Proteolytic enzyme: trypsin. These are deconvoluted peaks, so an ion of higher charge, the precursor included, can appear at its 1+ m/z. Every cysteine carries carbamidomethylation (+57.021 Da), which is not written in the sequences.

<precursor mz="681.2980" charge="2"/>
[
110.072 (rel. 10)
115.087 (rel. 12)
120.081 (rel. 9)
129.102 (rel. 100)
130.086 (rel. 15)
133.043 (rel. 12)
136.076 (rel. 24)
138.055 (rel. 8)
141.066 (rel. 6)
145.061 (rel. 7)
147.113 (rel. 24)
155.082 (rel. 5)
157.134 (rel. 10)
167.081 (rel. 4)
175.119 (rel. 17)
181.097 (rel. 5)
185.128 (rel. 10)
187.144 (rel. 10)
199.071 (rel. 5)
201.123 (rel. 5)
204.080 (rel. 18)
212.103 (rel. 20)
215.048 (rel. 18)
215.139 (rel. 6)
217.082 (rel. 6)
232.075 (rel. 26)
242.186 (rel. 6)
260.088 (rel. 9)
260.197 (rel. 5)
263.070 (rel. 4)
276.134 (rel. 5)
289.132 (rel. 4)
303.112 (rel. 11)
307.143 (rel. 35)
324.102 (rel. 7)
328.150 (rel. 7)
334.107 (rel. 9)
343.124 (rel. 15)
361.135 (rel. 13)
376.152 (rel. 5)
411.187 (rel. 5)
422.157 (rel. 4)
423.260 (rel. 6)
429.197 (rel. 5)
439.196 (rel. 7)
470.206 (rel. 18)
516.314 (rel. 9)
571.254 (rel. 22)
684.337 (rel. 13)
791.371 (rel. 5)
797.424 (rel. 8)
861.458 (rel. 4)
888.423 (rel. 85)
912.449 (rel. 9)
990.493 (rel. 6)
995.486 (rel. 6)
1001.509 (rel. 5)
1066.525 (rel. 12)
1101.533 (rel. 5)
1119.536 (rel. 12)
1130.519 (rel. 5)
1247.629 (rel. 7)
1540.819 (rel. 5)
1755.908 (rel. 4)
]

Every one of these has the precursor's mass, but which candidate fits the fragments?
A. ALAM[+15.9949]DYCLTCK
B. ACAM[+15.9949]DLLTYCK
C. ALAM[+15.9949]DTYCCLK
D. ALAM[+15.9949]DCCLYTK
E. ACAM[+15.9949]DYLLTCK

Option B. Matched b and y ion counts: 3 for A, 10 for B, 3 for C, 3 for D and 7 for E.

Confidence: 99%
Matched peaks:
147.113 y1 +K
307.143 y2 +C
470.206 y3 +Y
571.254 y4 +T
684.337 y5 +L
797.424 y6 +L
912.449 y7 +D
1130.519 y9 +AM[+15.9949]
232.075 b2 +AC
303.112 b3 +A
129.102 y1-H2O
130.086 y1-NH3
289.132 y2-H2O
995.486 y8-CH4SO
1066.525 y9-CH4SO
204.080 a2
334.107 int AM[+15.9949]D
376.152 int M[+15.9949]DL
133.043 Imm-C(cam)
136.076 Imm-Y